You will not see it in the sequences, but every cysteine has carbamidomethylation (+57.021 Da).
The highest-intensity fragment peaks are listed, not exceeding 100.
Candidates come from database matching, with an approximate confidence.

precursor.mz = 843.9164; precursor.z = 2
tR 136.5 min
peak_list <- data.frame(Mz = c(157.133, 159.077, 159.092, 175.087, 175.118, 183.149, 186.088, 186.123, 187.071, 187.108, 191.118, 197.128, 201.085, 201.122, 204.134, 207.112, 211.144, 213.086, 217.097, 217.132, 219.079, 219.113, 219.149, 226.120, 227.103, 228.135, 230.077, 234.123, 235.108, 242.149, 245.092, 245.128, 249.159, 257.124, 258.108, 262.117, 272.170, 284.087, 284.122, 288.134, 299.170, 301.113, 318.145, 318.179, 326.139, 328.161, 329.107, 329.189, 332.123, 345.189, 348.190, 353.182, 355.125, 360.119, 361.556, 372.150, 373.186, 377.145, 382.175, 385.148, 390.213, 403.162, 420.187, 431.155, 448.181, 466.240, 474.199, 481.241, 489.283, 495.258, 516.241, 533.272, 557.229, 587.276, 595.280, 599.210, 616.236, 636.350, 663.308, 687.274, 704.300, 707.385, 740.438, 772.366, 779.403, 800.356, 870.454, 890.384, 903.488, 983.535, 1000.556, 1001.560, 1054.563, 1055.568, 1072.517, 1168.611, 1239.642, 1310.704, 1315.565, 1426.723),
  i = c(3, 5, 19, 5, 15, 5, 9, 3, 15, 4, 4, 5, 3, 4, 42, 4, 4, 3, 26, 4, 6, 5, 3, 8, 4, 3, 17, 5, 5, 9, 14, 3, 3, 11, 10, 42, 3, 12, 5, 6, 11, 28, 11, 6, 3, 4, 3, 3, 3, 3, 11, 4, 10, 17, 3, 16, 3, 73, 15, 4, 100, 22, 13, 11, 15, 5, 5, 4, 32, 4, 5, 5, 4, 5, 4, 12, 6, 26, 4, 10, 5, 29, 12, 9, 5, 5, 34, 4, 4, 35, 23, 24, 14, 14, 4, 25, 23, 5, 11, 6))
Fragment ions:
  204.134 y2+
  390.213 y3+
  489.283 y4+
  636.350 y5+
  707.385 y6+
  870.454 y7+
  983.535 y8+
  1054.563 y9+
  1168.611 y10+
  1239.642 y11+
  1310.704 y12+
  262.117 b2+
  377.145 b3+
  448.181 b4+
  704.300 b7+
  186.123 y2-H2O+
  187.108 y2-NH3+
  373.186 y3-NH3+
  245.092 b2-NH3+
  360.119 b3-NH3+
  431.155 b4-NH3+
  616.236 b6-NH3+
  687.274 b7-NH3+
  800.356 b8-NH3+
  234.123 a2+
  420.187 a4+
  159.077 int DA-CO
  186.088 int AN
  187.071 int DA
  191.118 int AF-CO
  207.112 int YA-CO
  219.113 int AF
  230.077 int ND
  235.108 int YA
  257.124 int AAN
  258.108 int DAA
  299.170 int NAL
  301.113 int NDA
  318.179 int AFV
  328.161 int AANA
  348.190 int ALY
  372.150 int NDAA
  382.175 int YAF
  481.241 int YAFV
  495.258 int LYAF
  159.092 Imm-W
  1055.568 y9+ iso1
Candidates: {"FNDAANALYAFVWGK": "99%"}
Mods: none
Monoisotopic mass: 1685.8202 Da
Intensity explained: 69%
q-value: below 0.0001
Protein: Valine--tRNA ligase (valS, Q5LP30)
Position in protein: 770-784
Organism: Ruegeria pomeroyi
Measured neutral mass: 1685.818 Da

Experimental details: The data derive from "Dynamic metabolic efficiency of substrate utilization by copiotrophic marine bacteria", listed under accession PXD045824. The study covers Alteromonas macleodii and Ruegeria pomeroyi DSS-3. Conditions of this sample: strain: DSS-3; material: cells; medium: acetate. The sample was digested using trypsin. Recorded on Orbitrap Fusion.